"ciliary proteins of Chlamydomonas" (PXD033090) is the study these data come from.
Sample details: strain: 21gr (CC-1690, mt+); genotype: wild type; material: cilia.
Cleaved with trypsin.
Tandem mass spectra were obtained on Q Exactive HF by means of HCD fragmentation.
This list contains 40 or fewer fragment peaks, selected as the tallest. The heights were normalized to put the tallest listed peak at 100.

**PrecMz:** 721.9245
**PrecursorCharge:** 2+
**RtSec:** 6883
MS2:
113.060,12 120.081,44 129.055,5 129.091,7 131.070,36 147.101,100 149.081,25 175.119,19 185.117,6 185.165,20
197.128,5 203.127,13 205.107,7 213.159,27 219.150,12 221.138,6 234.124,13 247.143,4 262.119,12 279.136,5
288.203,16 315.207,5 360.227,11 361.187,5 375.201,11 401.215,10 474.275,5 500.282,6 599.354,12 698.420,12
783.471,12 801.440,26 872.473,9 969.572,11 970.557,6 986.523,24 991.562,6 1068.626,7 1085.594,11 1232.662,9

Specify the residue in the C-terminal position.
The residue is arginine (R).

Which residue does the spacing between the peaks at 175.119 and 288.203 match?
The gap is 113.084, which matches leucine or isoleucine (L/I), residue mass 113.084.

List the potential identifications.
NFLVSVPLVADLR
Probability correct: 0.99

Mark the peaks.
immonium F at 120.081, y1 at 175.119, y2 at 288.203, a2 at 234.124, y7 at 783.471, b2 at 262.119, b3 at 375.201, b9 at 969.572, int. FLV at 360.227, y10 at 1068.626, b4 at 474.275

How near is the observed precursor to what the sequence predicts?
Against the calculated m/z of 721.9219, the error is +3.6 ppm.

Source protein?
Dynein alpha chain, flagellar outer arm (ODA11, Q39610), residues 1213 to 1225; it is shared, with other genes numbering 1.

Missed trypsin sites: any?
No, none.

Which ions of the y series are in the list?
y1, y2, y7 and y10.